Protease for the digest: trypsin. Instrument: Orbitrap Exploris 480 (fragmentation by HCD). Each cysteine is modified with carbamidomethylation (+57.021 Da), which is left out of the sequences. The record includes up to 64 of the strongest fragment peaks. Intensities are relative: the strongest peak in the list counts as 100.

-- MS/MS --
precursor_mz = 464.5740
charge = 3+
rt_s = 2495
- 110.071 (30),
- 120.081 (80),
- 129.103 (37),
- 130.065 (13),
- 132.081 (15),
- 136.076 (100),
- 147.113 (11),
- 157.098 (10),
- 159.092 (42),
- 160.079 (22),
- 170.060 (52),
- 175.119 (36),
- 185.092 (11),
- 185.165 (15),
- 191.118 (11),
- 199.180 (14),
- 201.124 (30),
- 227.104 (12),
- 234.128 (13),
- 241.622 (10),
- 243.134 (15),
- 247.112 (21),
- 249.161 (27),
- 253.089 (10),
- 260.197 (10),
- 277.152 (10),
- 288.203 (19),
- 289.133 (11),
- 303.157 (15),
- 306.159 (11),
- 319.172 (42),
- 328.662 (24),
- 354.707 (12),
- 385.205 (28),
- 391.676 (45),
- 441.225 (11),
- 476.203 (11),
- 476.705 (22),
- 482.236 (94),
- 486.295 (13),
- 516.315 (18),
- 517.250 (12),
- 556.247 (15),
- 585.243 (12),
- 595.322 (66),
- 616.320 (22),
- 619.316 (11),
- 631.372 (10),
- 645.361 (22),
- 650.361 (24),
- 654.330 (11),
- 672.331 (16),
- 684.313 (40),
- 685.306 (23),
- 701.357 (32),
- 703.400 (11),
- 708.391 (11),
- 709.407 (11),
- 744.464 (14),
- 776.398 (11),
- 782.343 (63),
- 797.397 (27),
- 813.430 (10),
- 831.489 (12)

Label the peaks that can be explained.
{"y1": 175.119, "y3": 319.172, "y4": 482.236, "y4^2+": 241.622, "y5": 595.322, "y6^2+": 354.707, "b2": 157.098, "b6": 684.313, "b7": 797.397, "a2": 129.103, "Imm-H": 110.071, "Imm-F": 120.081, "Imm-Y": 136.076}

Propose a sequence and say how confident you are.
1. VGDHQFLLYSGR	firm
Likely interfering peptide: HHLEVMEELVR (3+, m/z 464.58): y4 516.315, b4 517.250, b5 616.320, y5 645.361, y6 776.398